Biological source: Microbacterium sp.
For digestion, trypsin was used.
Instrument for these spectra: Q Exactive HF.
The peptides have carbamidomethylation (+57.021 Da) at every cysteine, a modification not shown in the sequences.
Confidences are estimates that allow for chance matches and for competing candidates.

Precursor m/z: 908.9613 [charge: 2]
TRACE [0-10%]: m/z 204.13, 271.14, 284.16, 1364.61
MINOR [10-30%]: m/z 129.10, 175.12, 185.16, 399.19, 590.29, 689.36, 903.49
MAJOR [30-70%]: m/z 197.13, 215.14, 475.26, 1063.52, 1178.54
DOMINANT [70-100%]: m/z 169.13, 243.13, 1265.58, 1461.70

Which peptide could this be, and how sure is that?
LELPVSDCTIVDAAGTR
Match probability: 99%

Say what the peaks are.
175.12 y1 +R; 475.26 y5; 590.29 y6 +D; 689.36 y7 +V; 903.49 y9 +TI; 1063.52 y10 +C; 1178.54 y11 +D; 1265.58 y12 +S; 1461.70 y14 +PV; 243.13 b2 +LE; 215.14 a2; 169.13 int(PV-28); 197.13 int(PV); 284.16 int(PVS); 399.19 int(PVSD)